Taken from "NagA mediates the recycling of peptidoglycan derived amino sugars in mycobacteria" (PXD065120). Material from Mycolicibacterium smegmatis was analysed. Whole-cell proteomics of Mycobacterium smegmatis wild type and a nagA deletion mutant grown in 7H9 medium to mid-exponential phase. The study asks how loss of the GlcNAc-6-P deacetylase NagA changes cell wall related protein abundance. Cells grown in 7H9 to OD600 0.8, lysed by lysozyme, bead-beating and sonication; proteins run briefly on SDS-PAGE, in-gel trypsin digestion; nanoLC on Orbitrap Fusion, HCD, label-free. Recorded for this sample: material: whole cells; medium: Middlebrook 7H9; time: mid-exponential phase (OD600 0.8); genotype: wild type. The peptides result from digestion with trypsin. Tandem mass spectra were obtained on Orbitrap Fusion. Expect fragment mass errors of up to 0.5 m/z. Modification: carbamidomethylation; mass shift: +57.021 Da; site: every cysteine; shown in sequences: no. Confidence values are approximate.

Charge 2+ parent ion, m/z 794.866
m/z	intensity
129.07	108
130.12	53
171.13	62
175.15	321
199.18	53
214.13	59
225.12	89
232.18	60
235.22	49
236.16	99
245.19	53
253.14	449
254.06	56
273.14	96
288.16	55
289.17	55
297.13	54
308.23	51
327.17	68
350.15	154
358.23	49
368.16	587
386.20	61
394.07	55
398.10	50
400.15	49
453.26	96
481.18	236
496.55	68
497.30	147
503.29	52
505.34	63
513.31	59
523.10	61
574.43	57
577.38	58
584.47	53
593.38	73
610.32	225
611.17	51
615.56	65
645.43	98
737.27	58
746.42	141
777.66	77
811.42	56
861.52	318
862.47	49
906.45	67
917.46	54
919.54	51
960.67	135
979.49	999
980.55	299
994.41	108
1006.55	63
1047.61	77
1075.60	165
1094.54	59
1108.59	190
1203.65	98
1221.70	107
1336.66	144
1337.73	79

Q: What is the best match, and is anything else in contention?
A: DHDLEPAGTYTVDR
Confidence in the match: 0.99
Next best: -

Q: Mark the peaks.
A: y1 at 175.15; y7 at 811.42; y9 at 979.49; y10 at 1108.59; y11 at 1221.70; y12 at 1336.66; b2 at 253.14; b3 at 368.16; b4 at 481.18; b5 at 610.32; y2-NH3 at 273.14; y11-H2O at 1203.65; b2-H2O at 235.22; b3-H2O at 350.15; a2 at 225.12; a4 at 453.26; b5 M+1 at 611.17; y9 M+1 at 980.55; y12 M+1 at 1337.73

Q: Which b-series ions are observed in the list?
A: b2, b3, b4 and b5.

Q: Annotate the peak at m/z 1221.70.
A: The ion y11 gives the peak at m/z 1221.70; it corresponds to the last 11 residues (LEPAGTYTVDR), charge 1+.

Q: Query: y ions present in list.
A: y1, y7, y9, y10, y11 and y12.

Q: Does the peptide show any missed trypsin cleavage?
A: No site was missed.